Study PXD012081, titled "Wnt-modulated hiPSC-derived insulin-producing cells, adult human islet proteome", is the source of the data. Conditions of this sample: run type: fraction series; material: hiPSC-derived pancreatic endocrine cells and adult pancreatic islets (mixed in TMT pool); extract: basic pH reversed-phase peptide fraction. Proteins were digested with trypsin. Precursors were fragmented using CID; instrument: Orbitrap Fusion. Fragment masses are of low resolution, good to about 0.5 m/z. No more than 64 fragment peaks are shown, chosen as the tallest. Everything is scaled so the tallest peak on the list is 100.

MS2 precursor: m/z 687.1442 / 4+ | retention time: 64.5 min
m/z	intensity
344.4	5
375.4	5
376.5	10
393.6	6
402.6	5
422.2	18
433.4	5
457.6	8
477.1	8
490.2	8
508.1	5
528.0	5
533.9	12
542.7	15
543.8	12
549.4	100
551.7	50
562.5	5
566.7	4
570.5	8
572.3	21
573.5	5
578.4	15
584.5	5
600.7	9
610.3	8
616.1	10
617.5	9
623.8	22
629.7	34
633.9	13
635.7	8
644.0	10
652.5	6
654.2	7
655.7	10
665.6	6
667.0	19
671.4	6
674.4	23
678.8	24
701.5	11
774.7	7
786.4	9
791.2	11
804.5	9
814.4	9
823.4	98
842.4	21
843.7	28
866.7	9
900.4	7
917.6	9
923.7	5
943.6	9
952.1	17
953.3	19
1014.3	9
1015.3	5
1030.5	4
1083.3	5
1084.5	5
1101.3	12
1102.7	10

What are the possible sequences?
{"[TMT6plex]-LLQTTNNSPM[Oxidation]NSK[TMT6plex]PQQIK[TMT6plex]": "very strong"}

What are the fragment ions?
617.5: y3+; 842.4: y5+; 644.0: y7++; 823.4: y10++; 549.4: y10+++; 866.7: y11++; 923.7: y12++; 616.1: y12+++; 584.5: b3+; 786.4: b5+; 900.4: b6+; 1014.3: b7+; 1101.3: b8+; 943.6: b13-H2O++; 1015.3: b7+ iso1